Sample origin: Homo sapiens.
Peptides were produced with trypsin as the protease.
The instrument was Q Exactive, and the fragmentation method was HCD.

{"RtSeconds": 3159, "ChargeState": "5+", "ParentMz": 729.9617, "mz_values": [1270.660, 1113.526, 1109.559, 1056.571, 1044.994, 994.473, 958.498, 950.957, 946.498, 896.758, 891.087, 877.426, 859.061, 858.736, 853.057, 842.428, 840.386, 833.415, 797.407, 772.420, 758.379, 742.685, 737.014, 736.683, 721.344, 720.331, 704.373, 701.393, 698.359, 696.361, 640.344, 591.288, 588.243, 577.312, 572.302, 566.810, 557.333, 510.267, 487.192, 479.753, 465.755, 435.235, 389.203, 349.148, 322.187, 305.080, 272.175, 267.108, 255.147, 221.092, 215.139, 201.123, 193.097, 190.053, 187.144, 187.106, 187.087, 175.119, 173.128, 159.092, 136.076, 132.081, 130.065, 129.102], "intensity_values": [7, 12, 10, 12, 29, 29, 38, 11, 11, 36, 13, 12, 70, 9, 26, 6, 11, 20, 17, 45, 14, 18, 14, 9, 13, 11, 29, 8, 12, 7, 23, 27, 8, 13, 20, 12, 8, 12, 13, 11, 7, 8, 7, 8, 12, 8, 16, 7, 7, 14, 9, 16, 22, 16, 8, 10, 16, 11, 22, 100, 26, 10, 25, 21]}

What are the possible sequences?
SLKVESGAWIGYEHTSFC(cam)GQ(deam)QFILERGEYPR
Confidence in the match: very likely
Not ruled out: SLKVESGAWIGYEHTSFC(cam)GQQ(deam)FILERGEYPR, long shot
Positional isomers that this scan does not fully resolve.

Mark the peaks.
159.092  W immonium
859.061  y21 3+
772.420  b8
958.498  b9
896.758  y22 3+
994.473  y16 2+
704.373  y11 2+
1044.994  y17 2+
136.076  Y immonium
640.344  y10 2+
173.128  a2
193.097  internal-GY-CO
742.685  y18 3+
797.407  y13 2+
272.175  y2
201.123  b2
221.092  internal-GY
487.192  internal-GYEH
877.426  y14 2+
1113.526  y18 2+
566.810  y9 2+
510.267  y8 2+
950.957  y15 2+
175.119  y1
479.753  b9 2+
435.235  y3
557.333  b5
267.108  internal-EH
389.203  y6 2+
255.147  y2-NH3

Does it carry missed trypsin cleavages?
Total missed: 2 (after K3 and R26).